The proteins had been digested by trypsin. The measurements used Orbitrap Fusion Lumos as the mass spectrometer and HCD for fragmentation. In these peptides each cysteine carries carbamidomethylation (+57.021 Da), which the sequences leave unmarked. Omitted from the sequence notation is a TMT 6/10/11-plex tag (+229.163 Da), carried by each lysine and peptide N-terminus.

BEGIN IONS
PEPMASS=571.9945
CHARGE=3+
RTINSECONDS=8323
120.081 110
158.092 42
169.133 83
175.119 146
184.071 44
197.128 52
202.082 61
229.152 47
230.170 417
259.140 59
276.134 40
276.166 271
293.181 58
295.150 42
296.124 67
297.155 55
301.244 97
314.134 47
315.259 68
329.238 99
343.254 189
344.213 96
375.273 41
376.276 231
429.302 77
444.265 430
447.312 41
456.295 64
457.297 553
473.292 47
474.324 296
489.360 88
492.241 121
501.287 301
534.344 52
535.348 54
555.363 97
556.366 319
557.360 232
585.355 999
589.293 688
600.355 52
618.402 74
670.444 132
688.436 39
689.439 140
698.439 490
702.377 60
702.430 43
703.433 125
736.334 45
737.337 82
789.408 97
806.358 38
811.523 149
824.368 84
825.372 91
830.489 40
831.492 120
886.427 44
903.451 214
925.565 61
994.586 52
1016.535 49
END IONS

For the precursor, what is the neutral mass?
Multiplying (m/z − 1.00728) by 3 gives a neutral mass of 1712.962 Da.

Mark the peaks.
175.119 y1 +R, 276.166 y2 +T, 492.241 y4 +SE, 589.293 y5 +P, 295.150 y5^2, 702.377 y6 +L, 789.408 y7 +S, 903.451 y8 +N, 1016.535 y9 +L, 343.254 b1 +I, 457.297 b2 +N, 585.355 b3 +Q, 698.439 b4 +L, 811.523 b5 +L, 925.565 b6 +N, 158.092 y1-17, 259.140 y2-17, 886.427 y8-17, 994.586 b7-18, 315.259 a1, 429.302 a2, 557.360 a3, 670.444 a4, 184.071 internal NS-18, 202.082 internal NS, 296.124 internal PSE-18, 314.134 internal PSE, 230.170 cleaved tag

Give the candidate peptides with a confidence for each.
INQLLNSLPSETR
Probability: 0.99
Runners-up: none
Likely interfering peptide: NLVFQPVAELK, charge 3, m/z 572.69; its peaks: 376.276 y1, 489.360 y2, 556.366 b3, 618.402 y3, 689.439 y4, 703.433 b4, 831.492 b5